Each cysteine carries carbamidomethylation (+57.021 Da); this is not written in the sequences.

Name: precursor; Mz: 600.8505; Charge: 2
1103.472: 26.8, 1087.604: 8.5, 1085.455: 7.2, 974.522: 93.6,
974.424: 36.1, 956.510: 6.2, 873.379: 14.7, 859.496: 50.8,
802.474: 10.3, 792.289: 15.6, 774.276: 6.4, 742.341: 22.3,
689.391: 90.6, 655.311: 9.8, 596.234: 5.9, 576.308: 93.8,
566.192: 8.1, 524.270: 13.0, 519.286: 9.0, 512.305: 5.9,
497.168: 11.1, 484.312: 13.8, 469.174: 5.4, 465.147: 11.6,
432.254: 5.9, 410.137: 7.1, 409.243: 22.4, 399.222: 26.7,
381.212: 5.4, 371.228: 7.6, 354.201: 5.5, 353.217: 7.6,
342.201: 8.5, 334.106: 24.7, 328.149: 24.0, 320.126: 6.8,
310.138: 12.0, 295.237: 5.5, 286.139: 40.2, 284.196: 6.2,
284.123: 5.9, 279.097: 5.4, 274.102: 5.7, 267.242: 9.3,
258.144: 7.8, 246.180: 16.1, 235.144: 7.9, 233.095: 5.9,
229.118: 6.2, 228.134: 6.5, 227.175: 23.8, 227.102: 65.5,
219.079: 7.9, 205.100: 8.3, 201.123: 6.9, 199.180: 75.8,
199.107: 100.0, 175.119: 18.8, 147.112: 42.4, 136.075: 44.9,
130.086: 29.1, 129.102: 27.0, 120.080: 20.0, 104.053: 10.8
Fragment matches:
  576.308 y6
  974.522 y10
  689.391 y7
  199.180 a2
  859.496 y9
  286.139 internal LN(+0.98)G
  399.222 b4
  227.175 b2
  175.119 y1
  484.312 a5
  802.474 y8
  519.286 y5
  342.201 b3
  1087.604 y11
  258.144 internal LGS
  371.228 a4
  956.510 y10-H2O
  284.196 internal GLL
  512.305 b5
  432.254 y4
  381.212 b4-H2O
Proposed sequence: LLN(+0.98)GLLGSSVAR
How sure: firm, 99%
Theoretical neutral mass: 1199.6874 Da | Error: -0.8 ppm | Share of listed intensity explained: 45% | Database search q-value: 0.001 | Source protein: Uncharacterized protein LOC116292849 (LOC116292849, A0A6P8HTP1) | Position in protein: 100-111 | Measured neutral mass: 1199.686 Da

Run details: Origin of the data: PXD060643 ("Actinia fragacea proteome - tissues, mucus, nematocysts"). Biological source: Actinia fragacea. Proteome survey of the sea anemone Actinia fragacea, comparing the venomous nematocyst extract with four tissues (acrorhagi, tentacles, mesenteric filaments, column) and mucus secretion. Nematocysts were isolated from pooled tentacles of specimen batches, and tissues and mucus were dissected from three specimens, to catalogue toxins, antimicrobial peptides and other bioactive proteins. Recorded for this sample: material: nematocysts; extract: SDT buffer protein extract, trypsin digest. Peptides were produced with trypsin as the protease. The spectra were recorded on Q Exactive HF.